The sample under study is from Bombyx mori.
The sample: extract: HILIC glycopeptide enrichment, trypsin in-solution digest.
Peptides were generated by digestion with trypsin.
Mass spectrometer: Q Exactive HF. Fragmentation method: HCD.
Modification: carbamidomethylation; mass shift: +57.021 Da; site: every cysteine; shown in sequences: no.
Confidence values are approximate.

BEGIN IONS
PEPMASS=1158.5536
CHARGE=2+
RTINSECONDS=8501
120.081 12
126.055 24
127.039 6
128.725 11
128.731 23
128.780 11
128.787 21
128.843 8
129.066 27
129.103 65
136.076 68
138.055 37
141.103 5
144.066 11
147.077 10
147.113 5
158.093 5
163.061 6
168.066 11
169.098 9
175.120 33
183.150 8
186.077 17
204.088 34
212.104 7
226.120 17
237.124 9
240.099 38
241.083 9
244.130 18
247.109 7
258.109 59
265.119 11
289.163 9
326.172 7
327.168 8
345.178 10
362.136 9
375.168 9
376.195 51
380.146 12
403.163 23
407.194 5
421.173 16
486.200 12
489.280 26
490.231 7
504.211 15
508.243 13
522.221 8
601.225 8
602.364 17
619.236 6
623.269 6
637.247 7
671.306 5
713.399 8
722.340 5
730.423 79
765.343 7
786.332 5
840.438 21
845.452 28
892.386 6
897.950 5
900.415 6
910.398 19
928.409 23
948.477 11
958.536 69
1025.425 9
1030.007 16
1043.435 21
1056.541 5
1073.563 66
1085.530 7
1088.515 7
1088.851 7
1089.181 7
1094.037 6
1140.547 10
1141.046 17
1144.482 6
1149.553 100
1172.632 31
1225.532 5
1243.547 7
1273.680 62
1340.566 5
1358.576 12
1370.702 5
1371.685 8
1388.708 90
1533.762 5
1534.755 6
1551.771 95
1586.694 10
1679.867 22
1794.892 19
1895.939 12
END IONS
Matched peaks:
  175.120 y1 +R
  289.163 y2 +N
  376.195 y3 +S
  489.280 y4 +I
  602.364 y5 +L
  730.423 y6 +Q
  845.452 y7 +D
  958.536 y8 +L
  1073.563 y9 +D
  1172.632 y10 +V
  1273.680 y11 +T
  1388.708 y12 +D
  1551.771 y13 +Y
  1679.867 y14 +K
  840.438 y14^2
  1794.892 y15 +D
  897.950 y15^2
  1895.939 y16 +T
  948.477 y16^2
  1030.007 y17^2 +Y
  1094.037 y18^2 +Q
  258.109 b2 +EQ
  421.173 b3 +Y
  522.221 b4 +T
  637.247 b5 +D
  765.343 b6 +K
  928.409 b7 +Y
  1043.435 b8 +D
  1144.482 b9 +T
  1243.547 b10 +V
  1358.576 b11 +D
  1586.694 b13 +LD
  158.093 y1-NH3
  713.399 y6-NH3
  1056.541 y9-NH3
  1370.702 y12-H2O
  1371.685 y12-NH3
  1533.762 y13-H2O
  1534.755 y13-NH3
  1085.530 y18-NH3^2
  240.099 b2-H2O
  241.083 b2-NH3
  403.163 b3-H2O
  504.211 b4-H2O
  619.236 b5-H2O
  910.398 b7-H2O
  1025.425 b8-H2O
  1225.532 b10-H2O
  1340.566 b11-H2O
  900.415 a7
  1149.553 parent-H2O^2
  237.124 int YT-CO
  244.130 int DK
  247.109 int YT-H2O
  265.119 int YT
  327.168 int TDK-H2O
  345.178 int TDK
  362.136 int YTD-H2O
  380.146 int YTD
  407.194 int DKY
  508.243 int YTDK
  136.076 imm. Y
Possible sequences:
#1 EQYTDKYDTVDLDQLISNR, 0.99
Elemental formula: C99H154N26O38
Theoretical neutral mass: 2315.0917 Da
Precursor mass error: +0.4 ppm
Intensity explained: 74%
Backbone bonds with an ion: 18 of 18
Taxon: Bombyx mori
Precursor neutral mass: 2315.093 Da
Specificity: one end was not made by the enzyme
Order not fixed by the main ion series: none